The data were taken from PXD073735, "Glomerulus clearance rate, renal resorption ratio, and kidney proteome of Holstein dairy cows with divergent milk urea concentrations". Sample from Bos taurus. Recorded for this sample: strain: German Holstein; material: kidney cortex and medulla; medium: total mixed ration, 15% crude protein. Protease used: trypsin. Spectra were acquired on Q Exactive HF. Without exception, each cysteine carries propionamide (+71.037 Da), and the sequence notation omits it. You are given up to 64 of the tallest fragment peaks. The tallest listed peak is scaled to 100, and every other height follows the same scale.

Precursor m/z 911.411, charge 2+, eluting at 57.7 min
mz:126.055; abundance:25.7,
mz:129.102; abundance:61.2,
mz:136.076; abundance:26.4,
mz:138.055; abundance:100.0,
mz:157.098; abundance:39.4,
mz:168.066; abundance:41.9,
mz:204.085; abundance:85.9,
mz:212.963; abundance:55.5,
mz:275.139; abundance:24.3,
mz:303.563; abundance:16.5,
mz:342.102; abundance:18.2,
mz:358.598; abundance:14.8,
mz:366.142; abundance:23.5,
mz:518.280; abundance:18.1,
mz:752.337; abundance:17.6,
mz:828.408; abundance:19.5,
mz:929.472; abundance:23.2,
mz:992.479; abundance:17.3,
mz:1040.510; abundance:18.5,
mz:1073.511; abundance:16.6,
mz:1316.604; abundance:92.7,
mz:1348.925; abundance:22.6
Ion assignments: 518.280 (y4), 828.408 (y6), 929.472 (y7), 1316.604 (y11), 157.098 (b2), 1040.510 (y8-NH3), 129.102 (a2), 136.076 (Imm-Y)
Candidates, best first:
1. GVEGYGSDQTYFEEIK	90%
Molecular formula: C81H116N18O30
Theoretical neutral mass: 1820.8105 Da
Share of listed intensity explained: 38%
Cleavages seen: 5 of 15
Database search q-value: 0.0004
Measured neutral mass: 1820.807 Da